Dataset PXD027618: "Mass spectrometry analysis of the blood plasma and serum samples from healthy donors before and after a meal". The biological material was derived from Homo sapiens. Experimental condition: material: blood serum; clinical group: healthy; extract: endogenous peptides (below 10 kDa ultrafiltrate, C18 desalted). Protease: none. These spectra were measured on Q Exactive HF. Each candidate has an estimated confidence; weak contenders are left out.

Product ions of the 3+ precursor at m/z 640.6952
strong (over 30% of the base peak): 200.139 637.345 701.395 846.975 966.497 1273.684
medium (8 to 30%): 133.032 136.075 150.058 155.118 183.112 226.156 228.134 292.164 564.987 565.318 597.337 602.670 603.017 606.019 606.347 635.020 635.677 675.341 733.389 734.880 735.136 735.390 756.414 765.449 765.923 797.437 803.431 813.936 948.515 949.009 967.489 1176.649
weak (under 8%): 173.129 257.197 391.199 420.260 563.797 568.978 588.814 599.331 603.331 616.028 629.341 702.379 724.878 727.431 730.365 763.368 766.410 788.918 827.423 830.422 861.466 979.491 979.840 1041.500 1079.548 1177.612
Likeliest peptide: NIYKKPPIYKQRESVG
Conf.: 99%
Monoisotopic mass: 1919.0629 Da; Mass error: +0.5 ppm; Cleavages seen: 9 of 15; From protein: Dematin (DMTN, Q08495); Residues: 139-154; Protein's organism: Homo sapiens
Ions assigned: 675.341 y6 | 803.431 y7 | 966.497 y8 | 1176.649 y10 | 588.814 y10++ | 1273.684 y11 | 637.345 y11++ | 701.395 y12++ | 846.975 y14++ | 564.987 y14+++ | 228.134 b2 | 391.199 b3 | 765.449 b12++ | 200.139 a2 | 635.020 p-NH3+++ | 226.156 internal KP | 257.197 internal KK | 292.164 internal YK | 420.260 internal YKK | 136.075 immonium Y | 565.318 y14+++ iso1